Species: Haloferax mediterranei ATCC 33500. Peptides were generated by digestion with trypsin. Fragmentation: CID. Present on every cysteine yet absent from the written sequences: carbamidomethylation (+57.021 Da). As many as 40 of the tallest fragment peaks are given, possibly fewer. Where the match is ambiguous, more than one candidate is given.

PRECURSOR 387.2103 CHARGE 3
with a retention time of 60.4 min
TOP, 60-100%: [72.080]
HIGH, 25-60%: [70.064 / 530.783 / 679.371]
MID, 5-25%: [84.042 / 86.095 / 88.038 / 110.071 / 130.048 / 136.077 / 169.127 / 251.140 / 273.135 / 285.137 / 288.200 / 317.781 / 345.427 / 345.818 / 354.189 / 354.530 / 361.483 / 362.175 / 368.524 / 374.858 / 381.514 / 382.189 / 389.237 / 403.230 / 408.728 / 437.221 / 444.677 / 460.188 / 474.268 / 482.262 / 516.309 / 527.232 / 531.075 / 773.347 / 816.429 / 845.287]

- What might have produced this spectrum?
  VPFHYIDLR, strong

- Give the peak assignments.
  [(72.080, "imm V"), (530.783, "y8^2"), (679.371, "y5"), (70.064, "imm P"), (136.077, "imm Y"), (408.728, "y6^2"), (816.429, "y6"), (354.189, "y8^3"), (382.189, "int(PFH)"), (403.230, "y3"), (86.095, "imm L/I"), (288.200, "y2"), (110.071, "imm H"), (482.262, "y7^2"), (88.038, "imm D"), (516.309, "y4")]